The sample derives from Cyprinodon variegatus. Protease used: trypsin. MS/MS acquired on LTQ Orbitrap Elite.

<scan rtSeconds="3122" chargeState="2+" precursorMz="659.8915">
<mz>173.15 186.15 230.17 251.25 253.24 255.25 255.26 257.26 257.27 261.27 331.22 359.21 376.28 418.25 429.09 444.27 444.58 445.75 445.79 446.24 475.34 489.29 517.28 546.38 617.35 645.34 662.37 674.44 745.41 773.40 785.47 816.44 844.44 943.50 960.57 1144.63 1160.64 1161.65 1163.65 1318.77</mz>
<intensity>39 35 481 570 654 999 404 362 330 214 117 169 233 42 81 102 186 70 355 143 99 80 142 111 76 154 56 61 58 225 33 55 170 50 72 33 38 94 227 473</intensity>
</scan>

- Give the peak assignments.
  230.17,intact tag
331.22,a1
359.21,b1
376.28,y1
418.25,a2
446.24,b2
475.34,y2
489.29,a3
517.28,b3
546.38,y3
617.35,a4
645.34,b4
674.44,y4
745.41,a5
773.40,b5
785.47,y5-NH3
816.44,a6
844.44,b6
943.50,b7
960.57,y7
1318.77,precursor

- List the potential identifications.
  (+229.16)-ESAQQAVK(+229.16) (0.99)

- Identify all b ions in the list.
  b1, b2, b3, b4, b5, b6 and b7.